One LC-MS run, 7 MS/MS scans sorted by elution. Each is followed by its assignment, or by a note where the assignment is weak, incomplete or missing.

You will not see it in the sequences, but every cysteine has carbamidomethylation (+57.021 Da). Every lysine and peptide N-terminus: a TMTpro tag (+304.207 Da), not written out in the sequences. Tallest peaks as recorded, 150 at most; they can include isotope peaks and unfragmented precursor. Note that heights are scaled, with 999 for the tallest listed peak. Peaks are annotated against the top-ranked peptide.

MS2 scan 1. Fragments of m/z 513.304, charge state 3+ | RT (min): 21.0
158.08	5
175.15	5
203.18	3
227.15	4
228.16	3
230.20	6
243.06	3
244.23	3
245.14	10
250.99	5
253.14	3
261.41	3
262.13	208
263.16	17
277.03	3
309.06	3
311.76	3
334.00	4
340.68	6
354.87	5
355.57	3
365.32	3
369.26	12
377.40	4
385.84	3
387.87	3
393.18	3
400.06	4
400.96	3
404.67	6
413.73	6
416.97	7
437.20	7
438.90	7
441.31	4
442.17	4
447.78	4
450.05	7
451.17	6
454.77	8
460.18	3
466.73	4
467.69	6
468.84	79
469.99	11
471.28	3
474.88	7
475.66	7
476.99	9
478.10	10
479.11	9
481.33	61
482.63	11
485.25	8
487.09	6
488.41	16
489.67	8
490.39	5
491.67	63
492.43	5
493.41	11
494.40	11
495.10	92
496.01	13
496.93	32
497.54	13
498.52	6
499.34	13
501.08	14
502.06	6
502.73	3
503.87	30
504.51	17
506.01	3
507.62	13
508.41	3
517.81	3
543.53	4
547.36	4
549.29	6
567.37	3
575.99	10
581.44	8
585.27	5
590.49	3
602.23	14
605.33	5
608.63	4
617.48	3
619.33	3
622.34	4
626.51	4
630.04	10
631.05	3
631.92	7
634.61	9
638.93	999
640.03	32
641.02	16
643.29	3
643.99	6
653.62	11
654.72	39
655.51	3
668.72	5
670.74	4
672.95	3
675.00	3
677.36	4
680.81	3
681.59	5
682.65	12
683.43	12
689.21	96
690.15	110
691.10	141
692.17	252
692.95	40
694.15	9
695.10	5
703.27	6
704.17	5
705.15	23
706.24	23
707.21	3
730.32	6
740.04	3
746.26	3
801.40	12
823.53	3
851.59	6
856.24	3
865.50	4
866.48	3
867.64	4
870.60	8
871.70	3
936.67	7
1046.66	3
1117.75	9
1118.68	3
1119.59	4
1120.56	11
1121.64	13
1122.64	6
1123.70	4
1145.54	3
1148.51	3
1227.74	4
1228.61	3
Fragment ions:
262.13	y2 +SR
468.84	b3++ +KAQ
638.93	b6++ +PQD
Putative peptide: KAQPQDSR [low]

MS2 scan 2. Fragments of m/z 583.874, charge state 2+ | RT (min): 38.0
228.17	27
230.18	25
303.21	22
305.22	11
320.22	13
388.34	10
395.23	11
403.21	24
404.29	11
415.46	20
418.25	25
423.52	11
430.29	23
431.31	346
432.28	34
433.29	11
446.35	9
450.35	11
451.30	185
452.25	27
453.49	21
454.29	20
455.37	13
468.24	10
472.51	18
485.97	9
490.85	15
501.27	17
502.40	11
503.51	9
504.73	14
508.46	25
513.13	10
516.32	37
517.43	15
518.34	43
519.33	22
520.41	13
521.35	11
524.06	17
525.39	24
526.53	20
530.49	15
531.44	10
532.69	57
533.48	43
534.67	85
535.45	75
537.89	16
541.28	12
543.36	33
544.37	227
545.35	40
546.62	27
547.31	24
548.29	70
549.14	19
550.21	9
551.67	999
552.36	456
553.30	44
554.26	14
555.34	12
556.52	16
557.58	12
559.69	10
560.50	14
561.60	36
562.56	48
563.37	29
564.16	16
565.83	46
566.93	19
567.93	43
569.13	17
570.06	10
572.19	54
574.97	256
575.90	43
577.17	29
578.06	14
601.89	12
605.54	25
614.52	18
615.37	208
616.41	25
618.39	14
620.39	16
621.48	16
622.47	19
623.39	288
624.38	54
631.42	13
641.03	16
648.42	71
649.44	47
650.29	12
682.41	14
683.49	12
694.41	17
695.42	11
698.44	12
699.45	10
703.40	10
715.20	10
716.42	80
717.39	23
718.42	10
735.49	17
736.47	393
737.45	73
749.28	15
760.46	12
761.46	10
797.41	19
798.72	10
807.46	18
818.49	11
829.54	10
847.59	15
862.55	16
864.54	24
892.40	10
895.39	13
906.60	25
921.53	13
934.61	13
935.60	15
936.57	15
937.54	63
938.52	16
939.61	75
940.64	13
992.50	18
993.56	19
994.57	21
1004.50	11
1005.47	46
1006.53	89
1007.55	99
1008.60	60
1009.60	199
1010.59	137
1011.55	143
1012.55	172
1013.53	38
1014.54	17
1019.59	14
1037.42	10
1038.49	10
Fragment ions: none made
Putative peptide: not identified

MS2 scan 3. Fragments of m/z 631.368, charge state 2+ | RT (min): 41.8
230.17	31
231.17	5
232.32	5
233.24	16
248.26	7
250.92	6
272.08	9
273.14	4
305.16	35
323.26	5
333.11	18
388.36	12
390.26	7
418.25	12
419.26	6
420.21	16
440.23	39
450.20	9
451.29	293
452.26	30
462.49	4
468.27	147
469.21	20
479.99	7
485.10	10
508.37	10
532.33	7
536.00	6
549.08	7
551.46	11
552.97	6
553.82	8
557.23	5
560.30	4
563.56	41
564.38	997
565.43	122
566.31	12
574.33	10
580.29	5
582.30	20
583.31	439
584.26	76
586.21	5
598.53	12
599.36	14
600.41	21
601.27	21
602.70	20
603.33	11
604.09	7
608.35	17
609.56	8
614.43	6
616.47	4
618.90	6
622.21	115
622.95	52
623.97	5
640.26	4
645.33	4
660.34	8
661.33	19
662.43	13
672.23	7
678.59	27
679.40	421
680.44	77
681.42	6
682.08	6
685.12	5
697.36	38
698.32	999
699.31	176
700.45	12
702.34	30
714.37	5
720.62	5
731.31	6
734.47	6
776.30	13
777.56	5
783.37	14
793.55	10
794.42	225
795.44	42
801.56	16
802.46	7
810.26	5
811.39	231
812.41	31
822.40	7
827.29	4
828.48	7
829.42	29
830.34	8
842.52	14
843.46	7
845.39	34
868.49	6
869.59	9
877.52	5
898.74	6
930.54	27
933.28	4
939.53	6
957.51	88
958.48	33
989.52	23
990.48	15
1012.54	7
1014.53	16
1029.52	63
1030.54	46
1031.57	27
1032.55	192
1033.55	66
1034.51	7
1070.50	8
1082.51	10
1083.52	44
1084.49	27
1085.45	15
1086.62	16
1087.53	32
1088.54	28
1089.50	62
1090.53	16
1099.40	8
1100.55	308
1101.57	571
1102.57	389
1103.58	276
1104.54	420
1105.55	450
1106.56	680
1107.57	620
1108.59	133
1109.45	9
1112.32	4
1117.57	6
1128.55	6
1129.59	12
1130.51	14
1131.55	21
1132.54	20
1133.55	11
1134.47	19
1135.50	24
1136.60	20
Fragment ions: none made
Putative peptide: no peptide assigned

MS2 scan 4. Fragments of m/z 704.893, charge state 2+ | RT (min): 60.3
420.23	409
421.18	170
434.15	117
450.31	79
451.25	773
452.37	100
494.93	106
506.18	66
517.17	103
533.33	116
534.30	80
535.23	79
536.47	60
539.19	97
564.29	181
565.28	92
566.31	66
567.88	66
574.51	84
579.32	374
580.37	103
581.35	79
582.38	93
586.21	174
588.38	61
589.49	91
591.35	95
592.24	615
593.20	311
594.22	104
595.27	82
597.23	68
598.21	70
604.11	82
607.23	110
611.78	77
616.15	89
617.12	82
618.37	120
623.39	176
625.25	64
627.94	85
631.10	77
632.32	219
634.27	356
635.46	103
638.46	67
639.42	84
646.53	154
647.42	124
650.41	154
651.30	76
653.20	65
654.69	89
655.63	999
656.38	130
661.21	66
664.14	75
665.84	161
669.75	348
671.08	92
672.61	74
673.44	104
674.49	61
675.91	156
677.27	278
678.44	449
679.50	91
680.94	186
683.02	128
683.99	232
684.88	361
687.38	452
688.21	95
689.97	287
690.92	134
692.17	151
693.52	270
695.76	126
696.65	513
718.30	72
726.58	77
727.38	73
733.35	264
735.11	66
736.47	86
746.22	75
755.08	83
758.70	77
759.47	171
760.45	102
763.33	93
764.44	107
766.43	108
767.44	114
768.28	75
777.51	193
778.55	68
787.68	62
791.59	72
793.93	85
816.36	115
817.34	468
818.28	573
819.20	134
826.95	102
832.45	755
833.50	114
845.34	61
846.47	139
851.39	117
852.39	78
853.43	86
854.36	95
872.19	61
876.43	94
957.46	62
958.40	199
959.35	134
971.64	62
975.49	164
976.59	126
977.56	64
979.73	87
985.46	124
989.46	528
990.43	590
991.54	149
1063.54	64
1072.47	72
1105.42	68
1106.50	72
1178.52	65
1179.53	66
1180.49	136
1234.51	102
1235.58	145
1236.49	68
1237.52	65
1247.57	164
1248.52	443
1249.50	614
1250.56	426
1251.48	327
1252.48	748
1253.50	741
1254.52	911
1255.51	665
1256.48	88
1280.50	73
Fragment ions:
434.15	y3 +MQR
650.41	y5 +SE
763.33	y6 +I
876.43	y7 +I
989.46	y8 +L
420.23	b1 +D
533.33	b2 +L
646.53	b3 +I
759.47	b4 +I
846.47	b5 +S
975.49	b6 +E
1106.50	b7 +M
971.64	y8-H2O
957.46	b6-H2O
618.37	a3
651.30	y5 M+1
760.45	b4 M+1
976.59	b6 M+1
Putative peptide: DLIISEMQR [moderate]

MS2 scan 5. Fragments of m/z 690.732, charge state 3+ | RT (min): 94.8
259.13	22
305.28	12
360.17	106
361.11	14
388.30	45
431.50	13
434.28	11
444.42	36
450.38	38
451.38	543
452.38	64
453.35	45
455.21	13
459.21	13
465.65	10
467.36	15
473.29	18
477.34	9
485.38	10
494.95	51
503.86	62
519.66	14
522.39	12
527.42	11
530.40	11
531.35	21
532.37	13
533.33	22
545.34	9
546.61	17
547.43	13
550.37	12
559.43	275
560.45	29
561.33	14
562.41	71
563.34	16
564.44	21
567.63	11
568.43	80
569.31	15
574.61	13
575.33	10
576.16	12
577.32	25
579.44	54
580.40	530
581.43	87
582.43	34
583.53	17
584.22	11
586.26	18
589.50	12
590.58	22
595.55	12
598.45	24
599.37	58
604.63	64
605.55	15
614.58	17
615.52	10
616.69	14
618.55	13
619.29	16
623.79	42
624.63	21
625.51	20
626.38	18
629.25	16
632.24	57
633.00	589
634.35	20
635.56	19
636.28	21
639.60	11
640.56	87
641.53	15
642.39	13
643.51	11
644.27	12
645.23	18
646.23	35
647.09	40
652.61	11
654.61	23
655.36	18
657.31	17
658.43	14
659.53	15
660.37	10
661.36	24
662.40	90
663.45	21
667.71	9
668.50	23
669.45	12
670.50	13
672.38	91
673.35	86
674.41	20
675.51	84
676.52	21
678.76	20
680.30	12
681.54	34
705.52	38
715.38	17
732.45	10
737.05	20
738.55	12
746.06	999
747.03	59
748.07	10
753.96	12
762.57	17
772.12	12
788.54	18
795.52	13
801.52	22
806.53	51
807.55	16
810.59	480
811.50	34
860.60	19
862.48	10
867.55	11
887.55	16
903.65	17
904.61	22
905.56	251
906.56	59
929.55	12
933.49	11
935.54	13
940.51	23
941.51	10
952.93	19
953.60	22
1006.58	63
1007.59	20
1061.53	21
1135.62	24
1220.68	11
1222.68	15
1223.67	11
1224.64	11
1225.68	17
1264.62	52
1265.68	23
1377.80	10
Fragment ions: none made
Putative peptide: none found

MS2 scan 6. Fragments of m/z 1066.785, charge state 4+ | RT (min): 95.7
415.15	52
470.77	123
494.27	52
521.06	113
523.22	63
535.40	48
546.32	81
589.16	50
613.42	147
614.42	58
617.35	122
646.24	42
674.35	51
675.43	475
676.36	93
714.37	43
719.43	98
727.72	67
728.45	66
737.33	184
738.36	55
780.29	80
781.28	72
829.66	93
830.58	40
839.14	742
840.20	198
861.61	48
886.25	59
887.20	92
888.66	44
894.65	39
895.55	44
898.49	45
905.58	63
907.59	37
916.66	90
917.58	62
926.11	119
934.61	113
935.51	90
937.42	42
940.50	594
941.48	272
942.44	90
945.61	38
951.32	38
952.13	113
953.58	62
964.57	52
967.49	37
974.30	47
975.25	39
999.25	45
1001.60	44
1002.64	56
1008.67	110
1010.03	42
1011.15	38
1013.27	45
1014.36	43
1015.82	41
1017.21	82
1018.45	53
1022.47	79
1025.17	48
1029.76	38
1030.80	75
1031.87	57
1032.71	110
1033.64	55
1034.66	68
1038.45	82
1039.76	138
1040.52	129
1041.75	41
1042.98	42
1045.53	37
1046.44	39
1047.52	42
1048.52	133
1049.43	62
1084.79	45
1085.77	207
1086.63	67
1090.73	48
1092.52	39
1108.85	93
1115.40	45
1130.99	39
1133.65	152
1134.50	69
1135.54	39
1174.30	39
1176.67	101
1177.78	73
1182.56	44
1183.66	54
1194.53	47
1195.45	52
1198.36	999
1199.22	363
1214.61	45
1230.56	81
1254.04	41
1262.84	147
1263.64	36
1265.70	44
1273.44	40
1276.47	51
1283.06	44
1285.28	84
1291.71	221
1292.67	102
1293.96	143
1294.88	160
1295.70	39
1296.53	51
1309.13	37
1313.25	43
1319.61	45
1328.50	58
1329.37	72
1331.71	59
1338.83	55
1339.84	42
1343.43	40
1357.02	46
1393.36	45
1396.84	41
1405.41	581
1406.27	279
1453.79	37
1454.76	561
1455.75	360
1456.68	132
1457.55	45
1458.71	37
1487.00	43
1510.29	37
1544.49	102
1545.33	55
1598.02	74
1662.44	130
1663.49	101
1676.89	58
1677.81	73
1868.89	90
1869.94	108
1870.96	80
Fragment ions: none made
Putative peptide: unidentified

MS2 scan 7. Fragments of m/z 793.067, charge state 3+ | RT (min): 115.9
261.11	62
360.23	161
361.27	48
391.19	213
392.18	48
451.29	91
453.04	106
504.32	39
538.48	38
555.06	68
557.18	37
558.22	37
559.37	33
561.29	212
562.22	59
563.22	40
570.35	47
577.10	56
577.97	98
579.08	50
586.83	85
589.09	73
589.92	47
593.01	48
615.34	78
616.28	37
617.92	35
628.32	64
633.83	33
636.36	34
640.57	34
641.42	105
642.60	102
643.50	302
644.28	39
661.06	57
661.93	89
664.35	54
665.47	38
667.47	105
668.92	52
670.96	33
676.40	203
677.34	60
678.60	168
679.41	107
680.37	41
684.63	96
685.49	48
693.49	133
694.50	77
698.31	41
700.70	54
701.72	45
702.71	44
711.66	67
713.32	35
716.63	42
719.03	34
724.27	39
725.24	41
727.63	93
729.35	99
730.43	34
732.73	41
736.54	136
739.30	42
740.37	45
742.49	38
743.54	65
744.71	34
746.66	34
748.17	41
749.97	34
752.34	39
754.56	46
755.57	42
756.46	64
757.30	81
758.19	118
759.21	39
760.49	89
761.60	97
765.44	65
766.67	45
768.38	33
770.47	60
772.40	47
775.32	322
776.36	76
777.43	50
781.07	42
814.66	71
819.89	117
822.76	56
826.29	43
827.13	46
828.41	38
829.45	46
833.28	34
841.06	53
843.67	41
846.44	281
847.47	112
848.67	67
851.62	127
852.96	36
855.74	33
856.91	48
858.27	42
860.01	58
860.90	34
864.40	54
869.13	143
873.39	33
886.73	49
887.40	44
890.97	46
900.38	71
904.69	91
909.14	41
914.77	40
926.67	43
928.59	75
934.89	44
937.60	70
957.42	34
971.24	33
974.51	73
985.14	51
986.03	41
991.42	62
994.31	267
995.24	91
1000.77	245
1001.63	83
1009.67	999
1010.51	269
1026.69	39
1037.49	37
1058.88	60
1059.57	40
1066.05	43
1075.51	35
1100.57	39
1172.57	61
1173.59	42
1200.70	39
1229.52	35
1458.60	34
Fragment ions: none made
Putative peptide: no reliable match

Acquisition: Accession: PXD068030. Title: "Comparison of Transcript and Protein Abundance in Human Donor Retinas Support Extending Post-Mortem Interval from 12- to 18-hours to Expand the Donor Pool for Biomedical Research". Organism: Homo sapiens. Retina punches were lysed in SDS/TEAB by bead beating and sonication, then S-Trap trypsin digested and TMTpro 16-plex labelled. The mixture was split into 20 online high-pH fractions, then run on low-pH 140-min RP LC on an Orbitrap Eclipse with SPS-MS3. Recorded for this sample: material: retina (macular punch inferior to fovea); mixed in multiplex: post-mortem interval 12 h and 18 h, 7 donors; fraction: high pH fraction 22% acetonitrile. Protease used: trypsin. Which instrument and fragmentation? Orbitrap Eclipse and CID. Low-resolution MS/MS; allow 0.5 m/z on fragment masses.